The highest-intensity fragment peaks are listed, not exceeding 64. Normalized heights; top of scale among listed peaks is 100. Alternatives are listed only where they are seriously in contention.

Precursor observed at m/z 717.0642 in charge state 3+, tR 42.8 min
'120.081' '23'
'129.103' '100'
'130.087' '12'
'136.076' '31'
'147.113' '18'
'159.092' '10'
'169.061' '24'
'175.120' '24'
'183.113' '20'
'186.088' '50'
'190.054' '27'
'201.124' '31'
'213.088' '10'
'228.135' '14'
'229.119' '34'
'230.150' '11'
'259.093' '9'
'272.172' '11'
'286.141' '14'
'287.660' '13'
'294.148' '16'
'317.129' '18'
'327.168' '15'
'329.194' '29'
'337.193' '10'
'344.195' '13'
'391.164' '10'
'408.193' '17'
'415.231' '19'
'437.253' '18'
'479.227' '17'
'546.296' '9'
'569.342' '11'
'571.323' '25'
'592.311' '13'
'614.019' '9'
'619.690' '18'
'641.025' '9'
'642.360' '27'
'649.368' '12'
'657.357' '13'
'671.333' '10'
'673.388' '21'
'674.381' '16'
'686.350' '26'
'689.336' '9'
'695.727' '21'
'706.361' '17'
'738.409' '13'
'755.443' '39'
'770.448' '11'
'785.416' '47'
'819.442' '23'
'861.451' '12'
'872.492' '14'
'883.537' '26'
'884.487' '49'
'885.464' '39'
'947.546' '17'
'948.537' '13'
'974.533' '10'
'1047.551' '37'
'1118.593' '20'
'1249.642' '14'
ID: LDLGFKEGQTIKLNIANM[+15.9949]K (confident, 99%)
Mods: oxidation on M18
Precursor error: +4.4 ppm
Matched intensity: 48%
Bond coverage: 11 of 18
Measured neutral mass: 2148.171 Da
Peak assignments: 129.103 [y1-H2O], 785.416 [b7-H2O], 755.443 [y7-CH4SO], 229.119 [b2], 201.124 [a2], 642.360 [y6-CH4SO], 883.537 [y8-CH4SO], 120.081 [immonium F], 819.442 [y7], 695.727 [precursor-CH4SO 3+], 415.231 [y4-CH4SO], 147.113 [y1], 947.546 [y8], 408.193 [y3], 479.227 [y4], 706.361 [y6], 674.381 [b6], 294.148 [y2], 286.141 [int. DLG], 738.409 [y13 2+], 592.311 [y5], 657.357 [b6-NH3], 344.195 [y3-CH4SO], 130.087 [y1-NH3], 230.150 [y2-CH4SO], 391.164 [y3-NH3], 689.336 [y6-NH3], 641.025 [y17 3+], 546.296 [b5]

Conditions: The sample is from Homo sapiens. Proteolytic enzyme: trypsin. Tandem mass spectra were obtained by HCD.